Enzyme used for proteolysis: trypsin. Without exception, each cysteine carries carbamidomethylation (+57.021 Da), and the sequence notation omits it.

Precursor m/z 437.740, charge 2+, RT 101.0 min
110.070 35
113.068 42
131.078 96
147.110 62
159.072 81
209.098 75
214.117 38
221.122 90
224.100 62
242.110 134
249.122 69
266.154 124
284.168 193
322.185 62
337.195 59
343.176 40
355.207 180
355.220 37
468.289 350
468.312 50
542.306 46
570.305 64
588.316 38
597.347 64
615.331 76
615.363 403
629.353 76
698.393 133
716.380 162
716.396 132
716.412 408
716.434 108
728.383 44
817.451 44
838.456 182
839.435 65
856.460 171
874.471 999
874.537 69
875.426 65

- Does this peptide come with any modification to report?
  No, there is none to report.

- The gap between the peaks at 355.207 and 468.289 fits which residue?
  The residue mass of leucine or isoleucine (L/I) is 113.084, which matches the gap of 113.082.

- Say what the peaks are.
  284.168 is y2 +HK, 355.207 is y3 +A, 468.289 is y4 +L, 615.363 is y5 +F, 716.412 is y6 +T, 817.451 is y7 +T, 728.383 is b7, 337.195 is y3-H2O, 698.393 is y6-H2O, 242.110 is b3-H2O, 874.471 is prec, 322.185 is internal LAH, 110.070 is imm(H)

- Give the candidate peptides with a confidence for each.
  GTTFLAHK
Conf.: almost certain, 99%